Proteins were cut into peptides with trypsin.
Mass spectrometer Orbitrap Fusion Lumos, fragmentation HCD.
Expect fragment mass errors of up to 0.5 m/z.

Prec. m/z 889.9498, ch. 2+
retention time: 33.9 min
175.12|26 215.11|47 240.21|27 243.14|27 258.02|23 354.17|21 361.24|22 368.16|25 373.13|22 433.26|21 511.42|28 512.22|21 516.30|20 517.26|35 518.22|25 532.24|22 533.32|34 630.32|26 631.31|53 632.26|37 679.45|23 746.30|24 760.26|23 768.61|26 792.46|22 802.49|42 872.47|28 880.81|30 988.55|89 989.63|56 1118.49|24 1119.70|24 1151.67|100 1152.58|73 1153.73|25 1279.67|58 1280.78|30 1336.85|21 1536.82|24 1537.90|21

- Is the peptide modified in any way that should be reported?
  Modifications to report: none.

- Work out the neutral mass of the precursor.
  1777.885 Da, where the mass equals 2 times (m/z − 1.00728).

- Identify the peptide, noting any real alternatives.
  EIEQQYVSGLVTAGER
Match confidence: confident
Lower-ranked matches: nothing close

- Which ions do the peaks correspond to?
  175.12: y1
215.11: a2
243.14: b2
354.17: b3-H2O
361.24: y3
516.30: y5-NH3
533.32: y5
631.31: y12-H2O^2+
802.49: y8
872.47: b7-H2O or y9-NH3
880.81: precursor-H2O^2+
988.55: y10
989.63: y10 iso1
1151.67: y11
1152.58: y11 iso1
1279.67: y12
1280.78: y12 iso1
1536.82: y14
1537.90: y14 iso1

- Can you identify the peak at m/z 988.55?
  The peak at m/z 988.55 belongs to y10, i.e. the last 10 residues (VSGLVTAGER), charge 1+.

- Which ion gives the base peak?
  m/z 1151.67 is labelled y11, which refers to the last 11 residues (YVSGLVTAGER), charge 1+.

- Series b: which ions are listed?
  b2.

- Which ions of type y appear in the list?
  y1, y3, y5, y8, y10, y11, y12 and y14.